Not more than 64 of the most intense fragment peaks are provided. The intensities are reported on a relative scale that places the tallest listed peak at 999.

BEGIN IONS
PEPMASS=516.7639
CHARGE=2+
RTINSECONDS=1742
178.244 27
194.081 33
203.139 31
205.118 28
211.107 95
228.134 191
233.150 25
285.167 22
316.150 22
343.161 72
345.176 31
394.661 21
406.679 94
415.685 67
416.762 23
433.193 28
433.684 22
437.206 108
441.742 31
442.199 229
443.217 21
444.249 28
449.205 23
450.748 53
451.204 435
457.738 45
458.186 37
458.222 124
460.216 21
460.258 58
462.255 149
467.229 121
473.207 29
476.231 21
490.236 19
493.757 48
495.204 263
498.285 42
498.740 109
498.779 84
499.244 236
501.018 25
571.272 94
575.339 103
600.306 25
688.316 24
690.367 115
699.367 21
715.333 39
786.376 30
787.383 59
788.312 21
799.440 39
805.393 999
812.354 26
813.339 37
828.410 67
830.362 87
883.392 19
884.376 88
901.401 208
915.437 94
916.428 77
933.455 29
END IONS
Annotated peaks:
y(2) +SV 205.118
y(4) +KE 462.255
y(5) +I 575.339
y(6) +D 690.367
y(7) +D 805.393
y(8) +Q 933.455
y(8)++ 467.229
b(2) +VQ 228.134
b(3) +D 343.161
b(4) +D 458.186
b(5) +I 571.272
b(6) +K 699.367
b(7) +E 828.410
b(8) +S 915.437
b(8)++ 458.222
y(3)-H2O 316.150
y(4)-H2O 444.249
y(7)-H2O 787.383
y(8)-NH3 916.428
b(2)-NH3 211.107
internal KES 345.176
Candidate peptides:
#1 VQDDIKESV - 0.99
Elemental formula: C43H73N11O18 | Theoretical neutral mass: 1031.5135 Da | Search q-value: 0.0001 | Species: Homo sapiens | Observed mass: 1031.513 Da
Probably co-isolated: QRIDSDDAL, charge 2, m/z 516.75; its peaks: y(2) 203.139, b(2) 285.167, y(4) 433.193, b(5) 600.306, b(6) 715.333, b(7) 830.362, b(8) 901.401

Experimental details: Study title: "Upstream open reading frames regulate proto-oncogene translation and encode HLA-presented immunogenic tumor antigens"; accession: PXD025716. Sampled organism(s): Homo sapiens. HLA class I immunoaffinity purification with pan-HLA antibody W6/32 from CD34-enriched progenitor cells; peptides separated on 25 cm PepMap nano-LC column, 90 min gradient, Orbitrap Fusion Lumos, data-dependent top-speed CID, m/z 400–650. Experimental condition: material: CD34-enriched hematopoietic progenitor cells from mobilized blood; clinical group: benign (no hematological malignancy); extract: HLA class I peptides (W6/32 immunoaffinity); method: nano-LC-MS/MS, Orbitrap Fusion Lumos, CID, positive. No protease digestion was performed before the peptides were measured. The technique used to fragment the peptides was CID.